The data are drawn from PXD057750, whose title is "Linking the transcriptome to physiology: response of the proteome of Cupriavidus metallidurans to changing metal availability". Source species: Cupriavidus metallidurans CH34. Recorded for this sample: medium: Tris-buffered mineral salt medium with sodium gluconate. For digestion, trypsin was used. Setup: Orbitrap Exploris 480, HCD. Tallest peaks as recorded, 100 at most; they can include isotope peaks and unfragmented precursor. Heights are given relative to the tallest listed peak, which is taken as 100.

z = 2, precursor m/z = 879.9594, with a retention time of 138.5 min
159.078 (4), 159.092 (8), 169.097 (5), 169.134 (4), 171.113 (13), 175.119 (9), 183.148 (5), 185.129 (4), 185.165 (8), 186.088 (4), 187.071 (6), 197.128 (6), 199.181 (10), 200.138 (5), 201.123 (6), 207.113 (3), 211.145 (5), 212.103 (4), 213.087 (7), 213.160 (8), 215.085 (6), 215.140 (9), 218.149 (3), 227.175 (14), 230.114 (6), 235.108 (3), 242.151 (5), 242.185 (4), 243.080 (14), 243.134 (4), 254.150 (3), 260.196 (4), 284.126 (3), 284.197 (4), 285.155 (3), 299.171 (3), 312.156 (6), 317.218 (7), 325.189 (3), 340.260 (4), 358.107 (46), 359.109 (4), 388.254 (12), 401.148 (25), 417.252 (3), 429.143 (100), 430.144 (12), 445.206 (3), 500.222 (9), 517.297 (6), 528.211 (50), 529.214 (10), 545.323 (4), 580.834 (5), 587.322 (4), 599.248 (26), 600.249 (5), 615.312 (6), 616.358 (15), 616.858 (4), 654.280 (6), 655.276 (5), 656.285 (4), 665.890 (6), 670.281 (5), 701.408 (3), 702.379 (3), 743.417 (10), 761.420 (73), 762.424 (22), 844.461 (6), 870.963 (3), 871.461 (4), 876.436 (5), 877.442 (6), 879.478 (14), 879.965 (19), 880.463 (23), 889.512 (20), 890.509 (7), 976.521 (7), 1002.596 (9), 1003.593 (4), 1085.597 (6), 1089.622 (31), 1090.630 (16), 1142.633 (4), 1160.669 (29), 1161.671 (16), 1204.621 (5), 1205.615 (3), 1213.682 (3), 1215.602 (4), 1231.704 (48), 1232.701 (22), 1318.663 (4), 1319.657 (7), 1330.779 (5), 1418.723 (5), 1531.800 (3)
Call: C[Pyro-carbamidomethyl]VDAVAASLKPFEAGLK (favoured)
Precursor neutral mass: 1757.904 Da
Fragment ions: 159.08 -> int(AS) | 171.11 -> int(AV) | 187.07 -> int(DA) | 201.12 -> int(SL) | 212.10 -> int(AAS-H2O) | 215.09 -> a2 | 230.11 -> int(AAS) | 242.15 -> int(AVA) | 242.19 -> y2-H2O | 243.08 -> b2 | 260.20 -> y2 | 317.22 -> y3 | 358.11 -> b3 | 359.11 -> b3 M+1 | 388.25 -> y4 | 401.15 -> a4 | 429.14 -> b4 | 430.14 -> b4 M+1 | 445.21 -> int(PFEA) | 517.30 -> y5 | 528.21 -> b5 | 529.21 -> b5 M+1 | 545.32 -> y10++ | 580.83 -> y11++ | 599.25 -> b6 | 600.25 -> b6 M+1 | 615.31 -> int(PFEAGL) | 616.36 -> y12++ | 616.86 -> y12++ M+1 | 665.89 -> y13++ | 670.28 -> b7 | 701.41 -> y14++ | 761.42 -> y7 | 762.42 -> y7 M+1 | 889.51 -> y8 | 890.51 -> y8 M+1 | 1002.60 -> y9 | 1003.59 -> y9 M+1 | 1089.62 -> y10 | 1090.63 -> y10 M+1 | 1160.67 -> y11 | 1161.67 -> y11 M+1 | 1213.68 -> y12-H2O | 1231.70 -> y12 | 1232.70 -> y12 M+1 | 1330.78 -> y13